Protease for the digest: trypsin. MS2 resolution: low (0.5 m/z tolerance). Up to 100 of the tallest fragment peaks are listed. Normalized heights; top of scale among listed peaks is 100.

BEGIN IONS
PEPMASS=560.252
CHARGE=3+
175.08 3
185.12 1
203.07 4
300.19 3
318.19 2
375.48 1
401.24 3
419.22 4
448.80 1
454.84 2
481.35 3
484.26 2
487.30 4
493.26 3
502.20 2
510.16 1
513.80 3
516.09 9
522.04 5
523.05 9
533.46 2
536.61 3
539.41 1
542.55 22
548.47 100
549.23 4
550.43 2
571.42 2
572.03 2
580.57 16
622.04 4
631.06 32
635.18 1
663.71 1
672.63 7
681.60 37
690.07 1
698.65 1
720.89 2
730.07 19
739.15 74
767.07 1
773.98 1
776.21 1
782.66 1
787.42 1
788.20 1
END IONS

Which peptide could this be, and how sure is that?
DSDTTDGTHTNIHHK (0.99)

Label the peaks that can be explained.
175.08 a2+ | 203.07 b2+ | 300.19 b3-H2O+ | 318.19 b3+ | 401.24 b4-H2O+ | 419.22 b4+ | 502.20 b5-H2O+ | 513.80 y9-H2O++ | 516.09 b10++ or y14-H2O+++ | 522.04 y14+++ | 523.05 y9++ | 580.57 y10++ | 631.06 y11++ | 681.60 y12++ | 730.07 y13-H2O++ | 739.15 y13++

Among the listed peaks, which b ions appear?
b2, b3 and b4.

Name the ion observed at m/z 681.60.
The ion y12++ accounts for m/z 681.60: the last 12 residues (TTDGTHTNIHHK), charge 2+.

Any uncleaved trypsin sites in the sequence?
Zero missed sites.

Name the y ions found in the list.
y9, y10, y11, y12, y13 and y14.